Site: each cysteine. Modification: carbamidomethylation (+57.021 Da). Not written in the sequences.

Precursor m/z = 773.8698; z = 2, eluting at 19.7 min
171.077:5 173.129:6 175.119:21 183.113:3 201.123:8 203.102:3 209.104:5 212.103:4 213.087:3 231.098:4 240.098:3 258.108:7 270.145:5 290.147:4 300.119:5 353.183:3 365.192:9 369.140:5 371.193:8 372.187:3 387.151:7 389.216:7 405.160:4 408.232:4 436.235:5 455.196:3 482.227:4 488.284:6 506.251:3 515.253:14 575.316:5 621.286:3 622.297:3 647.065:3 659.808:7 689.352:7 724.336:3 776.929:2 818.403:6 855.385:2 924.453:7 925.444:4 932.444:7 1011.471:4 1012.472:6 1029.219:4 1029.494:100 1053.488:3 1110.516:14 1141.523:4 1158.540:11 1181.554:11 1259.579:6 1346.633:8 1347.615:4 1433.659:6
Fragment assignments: y1 +R at 175.12; y2 +D at 290.15; y3 +V at 389.22; y4 +V at 488.28; y5 +S at 575.32; y6 +N at 689.35; y7 +E at 818.40; y8 +N at 932.44; y9 +P at 1029.49; y9^2 at 515.25; y11 +TE at 1259.58; y12 +S at 1346.63; y13 +S at 1433.66; b2 +IS at 201.12; b11 at 1158.54; y3-17 at 372.19; y9-18 at 1011.47; y9-17 at 1012.47; y9-18^2 at 506.25; y11-18^2 at 621.29; b2-18 at 183.11; b3-18 at 270.15; b4-18 at 371.19; a2 at 173.13; internal TE-28 at 203.10; internal PN at 212.10; internal TE-18 at 213.09; internal TE at 231.10; internal SSTE at 405.16
Rank 1: ISSTEPNENSVVDR
Reliability: 0.99
Mods: none; Elemental formula: C62H103N19O27; Theoretical neutral mass: 1545.7271 Da; Matched intensity: 67%; Bonds covered: 12 of 13; Neutral mass: 1545.725 Da; Stretches of unproven order: T4-E5

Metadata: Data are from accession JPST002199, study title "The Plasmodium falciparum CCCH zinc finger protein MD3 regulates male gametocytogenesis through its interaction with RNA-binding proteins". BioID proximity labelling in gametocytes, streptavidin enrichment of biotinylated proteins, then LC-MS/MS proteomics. Experimental condition: organism: Plasmodium falciparum. The protease used was trypsin. Fragmentation method: HCD.